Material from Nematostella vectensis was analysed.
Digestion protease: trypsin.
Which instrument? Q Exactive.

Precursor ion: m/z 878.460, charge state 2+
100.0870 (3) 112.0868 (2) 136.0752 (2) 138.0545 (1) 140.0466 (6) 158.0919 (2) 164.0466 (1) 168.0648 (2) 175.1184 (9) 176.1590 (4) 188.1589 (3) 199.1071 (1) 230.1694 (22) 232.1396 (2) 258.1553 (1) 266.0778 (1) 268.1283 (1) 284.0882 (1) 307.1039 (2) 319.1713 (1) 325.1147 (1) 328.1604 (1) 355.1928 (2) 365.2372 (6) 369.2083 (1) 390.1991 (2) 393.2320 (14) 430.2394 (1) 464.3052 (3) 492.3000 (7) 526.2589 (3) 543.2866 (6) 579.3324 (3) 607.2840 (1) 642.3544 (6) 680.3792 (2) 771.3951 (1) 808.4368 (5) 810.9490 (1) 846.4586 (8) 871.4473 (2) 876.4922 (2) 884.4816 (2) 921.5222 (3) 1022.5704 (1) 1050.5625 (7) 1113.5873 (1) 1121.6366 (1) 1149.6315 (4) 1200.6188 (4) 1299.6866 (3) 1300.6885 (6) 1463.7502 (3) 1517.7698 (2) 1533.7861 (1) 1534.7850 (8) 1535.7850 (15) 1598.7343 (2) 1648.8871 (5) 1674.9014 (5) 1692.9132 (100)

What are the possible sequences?
(+229.16)-YVSTQLEVPTSM(+15.99)R
Reliability: confident, 99%

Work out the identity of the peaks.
[(112.0868, "Imm-R-NH3"), (136.0752, "Imm-Y"), (158.0919, "y1-NH3+"), (175.1184, "y1+"), (230.1694, "cleaved tag"), (258.1553, "y2-CH4SO+"), (365.2372, "a1+"), (393.2320, "b1+"), (464.3052, "a2+"), (492.3000, "b2+"), (543.2866, "y5-CH4SO+"), (579.3324, "b3+"), (607.2840, "y5+"), (642.3544, "y6-CH4SO+"), (680.3792, "b4+"), (771.3951, "y7-CH4SO+"), (808.4368, "b5+"), (846.4586, "p-CH4SO++"), (884.4816, "y8-CH4SO+"), (921.5222, "b6+"), (1022.5704, "a7+"), (1050.5625, "b7+"), (1113.5873, "y10-CH4SO+"), (1121.6366, "a8+"), (1149.6315, "b8+"), (1200.6188, "y11-CH4SO+"), (1299.6866, "y12-CH4SO+")]